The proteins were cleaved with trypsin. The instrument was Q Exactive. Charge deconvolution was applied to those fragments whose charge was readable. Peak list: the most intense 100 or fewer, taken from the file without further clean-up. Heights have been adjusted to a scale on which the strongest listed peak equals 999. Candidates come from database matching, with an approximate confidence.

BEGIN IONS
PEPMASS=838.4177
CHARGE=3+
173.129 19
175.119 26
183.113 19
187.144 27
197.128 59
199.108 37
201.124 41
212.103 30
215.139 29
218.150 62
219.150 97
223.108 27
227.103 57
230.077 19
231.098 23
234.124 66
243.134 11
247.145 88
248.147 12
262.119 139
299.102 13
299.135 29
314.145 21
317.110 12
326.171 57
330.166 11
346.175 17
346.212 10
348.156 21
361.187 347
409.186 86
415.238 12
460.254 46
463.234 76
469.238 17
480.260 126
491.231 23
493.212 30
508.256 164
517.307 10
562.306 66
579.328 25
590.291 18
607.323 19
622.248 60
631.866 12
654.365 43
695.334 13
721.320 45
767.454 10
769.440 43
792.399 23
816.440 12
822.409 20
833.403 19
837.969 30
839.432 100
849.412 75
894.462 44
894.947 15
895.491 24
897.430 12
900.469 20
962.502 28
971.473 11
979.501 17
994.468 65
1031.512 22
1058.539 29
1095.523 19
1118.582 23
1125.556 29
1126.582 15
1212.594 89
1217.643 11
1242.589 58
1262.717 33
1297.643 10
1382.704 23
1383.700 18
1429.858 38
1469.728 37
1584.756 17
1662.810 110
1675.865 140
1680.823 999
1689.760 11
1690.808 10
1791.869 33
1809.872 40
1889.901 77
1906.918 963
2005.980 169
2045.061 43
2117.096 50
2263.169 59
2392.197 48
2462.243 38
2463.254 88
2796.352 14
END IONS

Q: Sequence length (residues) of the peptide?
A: 22 amino acid residues.

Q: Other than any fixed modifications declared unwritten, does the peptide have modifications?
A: Yes, the following: carbamidomethylation on C19.

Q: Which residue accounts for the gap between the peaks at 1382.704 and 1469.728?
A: They sit 87.024 apart, and that matches serine (S) (residue mass 87.032).

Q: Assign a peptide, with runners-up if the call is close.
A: VFNFVPEPNSGLSYIKVEC(cam)DAK - near certain, 99%

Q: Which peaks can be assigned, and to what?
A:
| m/z | ion |
|---|---|
| 218.150 | y2 |
| 493.212 | y4 |
| 622.248 | y5 |
| 721.320 | y6 |
| 849.412 | y7 |
| 962.502 | y8 |
| 1125.556 | y9 |
| 1212.594 | y10 |
| 1382.704 | y12 |
| 1469.728 | y13 |
| 792.399 | y14(2+) |
| 1680.823 | y15 |
| 1809.872 | y16 |
| 1906.918 | y17 |
| 2005.980 | y18 |
| 247.145 | b2 |
| 361.187 | b3 |
| 508.256 | b4 |
| 607.323 | b5 |
| 201.124 | y2-17 |
| 1662.810 | y15-18 |
| 1791.869 | y16-18 |
| 1889.901 | y17-17 |
| 491.231 | b4-17 |
| 590.291 | b5-17 |
| 219.150 | a2 |
| 480.260 | a4 |
| 579.328 | a5 |
| 197.128 | internal VP |
| 199.108 | internal PE-28 |
| 212.103 | internal PN |
| 227.103 | internal PE |
| 234.124 | internal FN-28 |
| 262.119 | internal FN |
| 299.135 | internal PNS |
| 326.171 | internal VPE |
| 409.186 | internal FNF |
| 469.238 | internal PNSGL |
| 248.147 | b2+i |
| 1383.700 | y12+i |

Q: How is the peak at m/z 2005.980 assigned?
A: m/z 2005.980: y18, the last 18 residues (VPEPNSGLSYIKVECDAK), charge 1+.

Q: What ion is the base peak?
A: m/z 1680.823 = y15; the last 15 residues (PNSGLSYIKVECDAK), charge 1+.

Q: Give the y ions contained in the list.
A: y2, y4, y5, y6, y7, y8, y9, y10, y12, y13, y14, y15, y16, y17 and y18.